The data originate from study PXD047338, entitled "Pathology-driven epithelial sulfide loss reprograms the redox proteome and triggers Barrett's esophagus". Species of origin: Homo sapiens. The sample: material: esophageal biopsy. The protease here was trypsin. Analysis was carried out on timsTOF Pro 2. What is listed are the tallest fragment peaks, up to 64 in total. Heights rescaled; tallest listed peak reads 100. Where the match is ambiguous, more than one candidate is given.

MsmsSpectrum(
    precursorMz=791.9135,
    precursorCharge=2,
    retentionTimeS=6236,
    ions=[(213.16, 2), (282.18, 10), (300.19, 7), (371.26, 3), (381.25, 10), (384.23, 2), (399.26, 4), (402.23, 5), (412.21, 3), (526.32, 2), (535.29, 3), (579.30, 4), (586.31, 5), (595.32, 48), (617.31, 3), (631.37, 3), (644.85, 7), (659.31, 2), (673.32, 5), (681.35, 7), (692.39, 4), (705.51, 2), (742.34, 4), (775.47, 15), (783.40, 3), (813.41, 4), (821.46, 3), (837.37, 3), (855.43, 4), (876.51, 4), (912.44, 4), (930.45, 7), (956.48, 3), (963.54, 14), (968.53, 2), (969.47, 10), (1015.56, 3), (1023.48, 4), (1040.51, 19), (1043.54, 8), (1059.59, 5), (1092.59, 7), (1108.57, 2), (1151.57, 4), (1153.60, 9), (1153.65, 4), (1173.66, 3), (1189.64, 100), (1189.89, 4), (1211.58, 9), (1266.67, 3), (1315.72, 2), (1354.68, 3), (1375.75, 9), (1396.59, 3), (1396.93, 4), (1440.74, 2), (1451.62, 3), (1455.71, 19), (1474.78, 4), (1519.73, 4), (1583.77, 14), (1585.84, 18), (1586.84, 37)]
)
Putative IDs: not identified